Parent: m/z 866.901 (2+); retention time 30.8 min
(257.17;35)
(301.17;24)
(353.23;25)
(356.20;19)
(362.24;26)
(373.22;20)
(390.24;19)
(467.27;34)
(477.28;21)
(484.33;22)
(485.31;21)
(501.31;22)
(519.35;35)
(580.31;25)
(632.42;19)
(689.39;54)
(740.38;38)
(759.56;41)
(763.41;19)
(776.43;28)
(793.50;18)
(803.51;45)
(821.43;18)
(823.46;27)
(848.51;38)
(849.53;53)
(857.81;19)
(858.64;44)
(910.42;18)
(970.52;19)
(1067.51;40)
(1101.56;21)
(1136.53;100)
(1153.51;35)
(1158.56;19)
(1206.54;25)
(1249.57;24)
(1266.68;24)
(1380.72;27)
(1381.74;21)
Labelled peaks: 390.24: y3; 519.35: y4; 632.42: y5; 763.41: y6; 910.42: y7; 1153.51: y9; 1266.68: y10; 1380.72: y11; 759.56: y12^2+; 353.23: b3; 467.27: b4; 580.31: b5; 823.46: b7; 970.52: b8; 1101.56: b9; 373.22: y3-17; 501.31: y4-18; 1136.53: y9-17; 1249.57: y10-17; 857.81: p-18^2+; 1381.74: y11 isotope
Proposed sequence: NTHNINEFMIEQDK
Certainty: 0.99
Alternative assignments: n/a
Modifications: none
Calculated mass: 1731.7886 Da
Explained intensity: 50%
Cleavages seen: 9 of 13

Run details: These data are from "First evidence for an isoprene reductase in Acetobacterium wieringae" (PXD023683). Experimental condition: organism: enrichment culture (Acetobacterium wieringae and Comamonas sp.); material: cells; medium: H2/bicarbonate minimal medium; treatment: isoprene; time: 10 days. Protease: trypsin. Mass spectrometer Orbitrap Fusion Lumos, fragmentation HCD. Fragment tolerance: 0.5 m/z.